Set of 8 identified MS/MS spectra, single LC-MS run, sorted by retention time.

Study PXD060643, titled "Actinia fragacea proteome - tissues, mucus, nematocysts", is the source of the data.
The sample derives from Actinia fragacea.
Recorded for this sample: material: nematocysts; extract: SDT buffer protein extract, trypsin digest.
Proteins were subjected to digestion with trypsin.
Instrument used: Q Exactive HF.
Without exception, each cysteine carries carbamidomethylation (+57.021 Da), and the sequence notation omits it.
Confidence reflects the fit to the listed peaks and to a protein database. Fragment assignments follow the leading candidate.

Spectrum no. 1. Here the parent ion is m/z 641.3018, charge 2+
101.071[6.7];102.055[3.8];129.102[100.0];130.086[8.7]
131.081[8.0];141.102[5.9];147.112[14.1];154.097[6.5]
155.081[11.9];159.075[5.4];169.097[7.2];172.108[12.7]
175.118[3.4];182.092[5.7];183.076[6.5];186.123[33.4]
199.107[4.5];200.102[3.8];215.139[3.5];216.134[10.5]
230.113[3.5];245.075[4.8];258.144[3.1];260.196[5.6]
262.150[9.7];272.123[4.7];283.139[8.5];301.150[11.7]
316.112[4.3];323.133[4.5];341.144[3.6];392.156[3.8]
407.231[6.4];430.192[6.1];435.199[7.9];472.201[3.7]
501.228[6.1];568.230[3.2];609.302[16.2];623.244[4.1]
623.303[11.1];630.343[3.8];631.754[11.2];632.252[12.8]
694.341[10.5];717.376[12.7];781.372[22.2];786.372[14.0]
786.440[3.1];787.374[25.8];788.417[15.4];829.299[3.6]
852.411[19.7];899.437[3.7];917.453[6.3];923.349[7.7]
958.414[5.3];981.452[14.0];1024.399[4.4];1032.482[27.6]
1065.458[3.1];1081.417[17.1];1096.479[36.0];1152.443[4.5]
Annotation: 147.112 = y1 +K; 260.196 = y2 +L; 407.231 = y3 +M[Oxidation]; 623.303 = y5 +SE; 694.341 = y6 +A; 781.372 = y7 +S; 852.411 = y8 +A; 981.452 = y9 +E; 1096.479 = y10 +D; 186.123 = b2 +GK; 301.150 = b3 +D; 430.192 = b4 +E; 501.228 = b5 +A; 129.102 = y1-H2O; 130.086 = y1-NH3; 630.343 = y6-CH4SO; 717.376 = y7-CH4SO; 788.417 = y8-CH4SO; 917.453 = y9-CH4SO; 1032.482 = y10-CH4SO; 169.097 = b2-NH3; 283.139 = b3-H2O; 958.414 = b10-CH4SO; 609.302 = parent-CH4SO++; 230.113 = int. ASA; 316.112 = int. DEA; 102.055 = imm(E)
Leading candidate: GKDEASASEM[Oxidation]LK
Estimated confidence: near certain, 99%
Mods: oxidation on M10 | Monoisotopic mass: 1280.5918 Da | Precursor mass error: -2.2 ppm | Intensity explained: 62% | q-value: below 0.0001

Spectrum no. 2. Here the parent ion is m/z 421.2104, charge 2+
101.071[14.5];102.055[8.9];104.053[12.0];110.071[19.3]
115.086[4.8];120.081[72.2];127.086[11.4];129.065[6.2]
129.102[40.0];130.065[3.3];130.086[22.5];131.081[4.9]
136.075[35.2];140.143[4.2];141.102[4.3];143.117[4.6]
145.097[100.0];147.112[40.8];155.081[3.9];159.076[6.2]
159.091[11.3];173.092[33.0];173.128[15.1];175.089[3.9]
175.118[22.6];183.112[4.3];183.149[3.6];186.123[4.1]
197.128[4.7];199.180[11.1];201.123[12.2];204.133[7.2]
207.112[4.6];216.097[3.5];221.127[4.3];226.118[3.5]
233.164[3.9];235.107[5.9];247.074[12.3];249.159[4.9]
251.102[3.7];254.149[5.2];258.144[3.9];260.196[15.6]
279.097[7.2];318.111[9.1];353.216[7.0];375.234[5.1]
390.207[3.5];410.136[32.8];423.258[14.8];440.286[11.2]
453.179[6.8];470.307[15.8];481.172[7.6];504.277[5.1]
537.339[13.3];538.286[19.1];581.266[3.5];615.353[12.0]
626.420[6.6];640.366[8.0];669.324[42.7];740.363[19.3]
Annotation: 147.112 = y1 +K; 260.196 = y2 +I; 423.258 = y3 +Y; 538.286 = y4 +D; 669.324 = y5 +M; 740.363 = y6 +A; 173.092 = b2 +TA; 129.102 = y1-H2O; 130.086 = y1-NH3; 155.081 = b2-H2O; 145.097 = a2; 247.074 = int. MD; 251.102 = int. DY-CO; 279.097 = int. DY; 318.111 = int. AMD; 410.136 = int. MDY; 481.172 = int. AMDY; 104.053 = imm(M); 136.075 = imm(Y)
Leading candidate: TAMDYIK
Estimated confidence: near certain, 99%
Mods: none | Monoisotopic mass: 840.4051 Da | Precursor mass error: +1.3 ppm | Intensity explained: 54% | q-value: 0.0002

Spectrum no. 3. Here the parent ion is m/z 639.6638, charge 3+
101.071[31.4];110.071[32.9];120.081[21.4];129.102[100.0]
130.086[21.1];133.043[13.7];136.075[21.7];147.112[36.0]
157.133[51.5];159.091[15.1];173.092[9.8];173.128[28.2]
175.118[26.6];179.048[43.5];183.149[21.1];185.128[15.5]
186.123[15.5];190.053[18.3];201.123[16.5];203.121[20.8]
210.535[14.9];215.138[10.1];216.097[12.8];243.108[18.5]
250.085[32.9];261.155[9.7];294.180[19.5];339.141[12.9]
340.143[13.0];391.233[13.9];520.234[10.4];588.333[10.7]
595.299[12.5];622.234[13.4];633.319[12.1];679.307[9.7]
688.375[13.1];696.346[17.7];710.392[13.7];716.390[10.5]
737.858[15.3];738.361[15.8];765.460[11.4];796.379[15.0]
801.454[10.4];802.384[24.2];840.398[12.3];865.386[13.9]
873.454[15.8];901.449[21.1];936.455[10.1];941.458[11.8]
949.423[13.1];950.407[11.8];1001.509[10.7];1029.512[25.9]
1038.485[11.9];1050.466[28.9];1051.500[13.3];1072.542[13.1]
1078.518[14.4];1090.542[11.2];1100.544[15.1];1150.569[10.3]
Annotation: 147.112 = y1 +K; 261.155 = y2 +N; 710.392 = y6; 595.299 = y11++; 696.346 = y13++ +TT; 185.128 = b2 +AI; 129.102 = y1-H2O; 130.086 = y1-NH3; 157.133 = a2; 101.071 = imm(Q); 110.071 = imm(H); 120.081 = imm(F)
Leading candidate: AIQNVTTSSSAFHQALNK
Estimated confidence: very likely, 90%
Mods: none | Monoisotopic mass: 1915.9752 Da | Precursor mass error: -2.9 ppm | Intensity explained: 30% | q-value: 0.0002

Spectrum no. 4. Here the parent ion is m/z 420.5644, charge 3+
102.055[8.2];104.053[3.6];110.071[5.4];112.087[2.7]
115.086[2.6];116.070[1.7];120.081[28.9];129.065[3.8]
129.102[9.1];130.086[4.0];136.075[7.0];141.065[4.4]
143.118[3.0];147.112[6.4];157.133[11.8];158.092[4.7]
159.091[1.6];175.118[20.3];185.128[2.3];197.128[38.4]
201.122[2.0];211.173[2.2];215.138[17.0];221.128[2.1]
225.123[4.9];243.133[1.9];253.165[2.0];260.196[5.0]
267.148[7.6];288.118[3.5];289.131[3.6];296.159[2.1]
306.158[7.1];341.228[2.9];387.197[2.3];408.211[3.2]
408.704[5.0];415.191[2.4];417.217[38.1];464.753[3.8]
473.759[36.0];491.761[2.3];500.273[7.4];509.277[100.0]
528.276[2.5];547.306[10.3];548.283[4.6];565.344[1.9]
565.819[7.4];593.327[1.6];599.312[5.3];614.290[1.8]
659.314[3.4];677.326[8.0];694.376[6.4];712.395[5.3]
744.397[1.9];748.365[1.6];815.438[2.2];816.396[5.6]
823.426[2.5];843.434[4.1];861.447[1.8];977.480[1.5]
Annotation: 175.118 = y1 +R; 306.158 = y2 +M; 548.283 = y4 +EL; 677.326 = y5 +E; 417.217 = y6++ +R; 473.759 = y7++ +I; 509.277 = y8++ +A; 565.819 = y9++ +L; 243.133 = b2 +EL; 712.395 = b6; 158.092 = y1-NH3; 289.131 = y2-NH3; 659.314 = y5-H2O; 816.396 = y6-NH3; 408.211 = y6-H2O++; 408.704 = y6-NH3++; 464.753 = y7-H2O++; 500.273 = y8-H2O++; 225.123 = b2-H2O; 296.159 = b3-H2O; 565.344 = b5-H2O; 823.426 = b7-H2O; 102.055 = a1; 215.138 = a2; 157.133 = int. LA-CO; 185.128 = int. LA; 341.228 = int. AIR; 415.191 = int. REE; 528.276 = int. IREE; 104.053 = imm(M); 112.087 = imm(R-NH3)
Leading candidate: ELAIREELMR
Estimated confidence: near certain, 99%
Mods: none | Monoisotopic mass: 1258.6704 Da | Precursor mass error: +0.8 ppm | Intensity explained: 64% | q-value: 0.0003

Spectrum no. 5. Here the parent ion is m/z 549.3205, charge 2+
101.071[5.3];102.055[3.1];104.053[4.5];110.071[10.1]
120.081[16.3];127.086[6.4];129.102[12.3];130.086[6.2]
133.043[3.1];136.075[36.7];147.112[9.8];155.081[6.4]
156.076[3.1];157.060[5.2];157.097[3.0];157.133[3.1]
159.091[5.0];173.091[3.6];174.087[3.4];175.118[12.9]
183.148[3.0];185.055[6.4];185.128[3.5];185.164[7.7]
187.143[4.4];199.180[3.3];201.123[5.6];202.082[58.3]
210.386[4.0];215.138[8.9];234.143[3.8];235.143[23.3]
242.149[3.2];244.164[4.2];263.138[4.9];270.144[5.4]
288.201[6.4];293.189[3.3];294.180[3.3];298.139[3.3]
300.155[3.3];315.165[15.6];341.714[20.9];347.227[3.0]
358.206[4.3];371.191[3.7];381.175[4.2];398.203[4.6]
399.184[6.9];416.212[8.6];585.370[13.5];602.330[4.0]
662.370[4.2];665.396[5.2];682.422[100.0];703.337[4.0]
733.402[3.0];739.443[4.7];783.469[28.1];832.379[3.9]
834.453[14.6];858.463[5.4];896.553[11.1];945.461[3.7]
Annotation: 175.118 = y1 +R; 288.201 = y2 +L; 585.370 = y5 +PVT; 293.189 = y5++; 682.422 = y6 +P; 341.714 = y6++; 783.469 = y7 +T; 896.553 = y8 +L; 202.082 = b2 +SN; 315.165 = b3 +L; 416.212 = b4 +T; 665.396 = y6-NH3; 185.055 = b2-NH3; 298.139 = b3-NH3; 398.203 = b4-H2O; 399.184 = b4-NH3; 174.087 = a2; 187.143 = int. LT-CO; 201.123 = int. VT; 215.138 = int. LT; 294.180 = int. PPV
Leading candidate: SNLTPPVTLR
Estimated confidence: near certain, 99%
Mods: none | Monoisotopic mass: 1096.6241 Da | Precursor mass error: +2.2 ppm | Intensity explained: 55% | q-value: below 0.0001

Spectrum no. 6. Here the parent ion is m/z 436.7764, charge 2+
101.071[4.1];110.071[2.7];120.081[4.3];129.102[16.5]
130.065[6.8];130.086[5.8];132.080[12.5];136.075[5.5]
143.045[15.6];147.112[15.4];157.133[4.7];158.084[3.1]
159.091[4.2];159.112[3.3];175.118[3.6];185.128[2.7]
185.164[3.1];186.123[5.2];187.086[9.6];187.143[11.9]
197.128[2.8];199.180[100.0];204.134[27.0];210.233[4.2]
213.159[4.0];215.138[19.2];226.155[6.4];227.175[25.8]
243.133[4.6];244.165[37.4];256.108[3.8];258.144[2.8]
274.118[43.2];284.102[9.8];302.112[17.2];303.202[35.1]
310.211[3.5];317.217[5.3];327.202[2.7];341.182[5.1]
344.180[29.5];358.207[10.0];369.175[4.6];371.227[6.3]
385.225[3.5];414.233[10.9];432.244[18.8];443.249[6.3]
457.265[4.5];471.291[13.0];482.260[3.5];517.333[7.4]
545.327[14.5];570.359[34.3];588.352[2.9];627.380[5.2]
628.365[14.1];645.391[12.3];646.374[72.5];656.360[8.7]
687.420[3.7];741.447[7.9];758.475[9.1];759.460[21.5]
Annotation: 147.112 = y1 +K; 204.134 = y2 +G; 303.202 = y3 +V; 432.244 = y4 +E; 545.327 = y5 +L; 646.374 = y6 +T; 759.460 = y7 +L; 227.175 = b2 +LL; 129.102 = y1-H2O; 130.086 = y1-NH3; 186.123 = y2-H2O; 414.233 = y4-H2O; 628.365 = y6-H2O; 741.447 = y7-H2O; 371.227 = y7-H2O++; 310.211 = b3-H2O; 199.180 = a2; 187.143 = int. LT-CO; 197.128 = int. LT-H2O; 215.138 = int. LT; 243.133 = int. LE; 344.180 = int. TLE; 443.249 = int. TLEV; 457.265 = int. LTLE
Leading candidate: LLTLEVGK
Estimated confidence: near certain, 99%
Mods: none | Monoisotopic mass: 871.5379 Da | Precursor mass error: +0.4 ppm | Intensity explained: 58% | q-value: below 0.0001

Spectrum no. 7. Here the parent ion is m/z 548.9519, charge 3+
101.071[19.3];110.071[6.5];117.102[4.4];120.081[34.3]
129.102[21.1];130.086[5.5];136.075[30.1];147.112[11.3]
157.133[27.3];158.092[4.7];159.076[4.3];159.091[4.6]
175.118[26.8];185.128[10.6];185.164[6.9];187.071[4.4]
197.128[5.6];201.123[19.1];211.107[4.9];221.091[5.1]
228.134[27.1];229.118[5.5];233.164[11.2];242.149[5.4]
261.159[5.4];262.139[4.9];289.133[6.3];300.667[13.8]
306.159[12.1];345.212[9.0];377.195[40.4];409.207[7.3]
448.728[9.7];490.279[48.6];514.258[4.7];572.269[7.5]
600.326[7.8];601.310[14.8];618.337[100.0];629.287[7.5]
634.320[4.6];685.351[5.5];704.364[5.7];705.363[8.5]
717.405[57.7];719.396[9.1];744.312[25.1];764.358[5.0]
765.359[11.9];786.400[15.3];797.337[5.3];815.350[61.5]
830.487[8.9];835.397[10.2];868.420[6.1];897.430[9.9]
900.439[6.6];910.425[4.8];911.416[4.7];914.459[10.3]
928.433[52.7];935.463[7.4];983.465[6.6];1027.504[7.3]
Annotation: 175.118 = y1 +R; 306.159 = y2 +M; 377.195 = y3 +A; 490.279 = y4 +I; 618.337 = y5 +Q; 717.405 = y6 +V; 830.487 = y7 +L; 514.258 = b5; 629.287 = b6 +D; 744.312 = b7 +D; 815.350 = b8 +A; 928.433 = b9 +L; 1027.504 = b10 +V; 158.092 = y1-NH3; 289.133 = y2-NH3; 601.310 = y5-NH3; 120.081 = b2-H2O++; 797.337 = b8-H2O; 910.425 = b9-H2O; 911.416 = b9-NH3; 900.439 = a9; 157.133 = int. AL-CO; 159.076 = int. GE-CO; 185.128 = int. AL; 187.071 = int. GE; 228.134 = int. VQ; 242.149 = int. QI; 101.071 = imm(Q)
Leading candidate: KQGEADDALVQIAMR
Estimated confidence: near certain, 99%
Mods: none | Monoisotopic mass: 1643.8301 Da | Precursor mass error: +2.3 ppm | Intensity explained: 66% | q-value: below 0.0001

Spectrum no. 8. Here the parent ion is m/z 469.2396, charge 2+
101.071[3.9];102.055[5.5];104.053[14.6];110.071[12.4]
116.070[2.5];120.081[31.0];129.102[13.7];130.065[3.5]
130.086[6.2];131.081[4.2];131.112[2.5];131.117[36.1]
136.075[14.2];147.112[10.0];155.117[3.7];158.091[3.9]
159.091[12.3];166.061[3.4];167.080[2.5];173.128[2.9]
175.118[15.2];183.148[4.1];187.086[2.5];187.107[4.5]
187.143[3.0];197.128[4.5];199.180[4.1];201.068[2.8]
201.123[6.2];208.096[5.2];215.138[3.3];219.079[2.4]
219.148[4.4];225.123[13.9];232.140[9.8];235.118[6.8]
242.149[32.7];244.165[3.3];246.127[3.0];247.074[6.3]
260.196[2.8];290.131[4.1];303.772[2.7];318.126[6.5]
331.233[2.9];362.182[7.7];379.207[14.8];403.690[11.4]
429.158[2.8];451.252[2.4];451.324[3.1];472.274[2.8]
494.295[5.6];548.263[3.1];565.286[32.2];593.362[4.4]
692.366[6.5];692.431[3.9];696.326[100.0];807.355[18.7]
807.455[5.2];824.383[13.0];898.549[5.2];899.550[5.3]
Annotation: 175.118 = y1 +R; 232.140 = y2 +G; 379.207 = y3 +F; 565.286 = y4 +W; 696.326 = y5 +M; 824.383 = y6 +Q; 242.149 = b2 +LQ; 158.091 = y1-NH3; 362.182 = y3-NH3; 548.263 = y4-NH3; 807.355 = y6-NH3; 225.123 = b2-NH3; 290.131 = int. MW-CO; 318.126 = int. MW; 101.071 = imm(Q); 104.053 = imm(M); 120.081 = imm(F); 159.091 = imm(W)
Leading candidate: LQMWFGR
Estimated confidence: near certain, 99%
Mods: none | Monoisotopic mass: 936.4640 Da | Precursor mass error: +0.7 ppm | Intensity explained: 57% | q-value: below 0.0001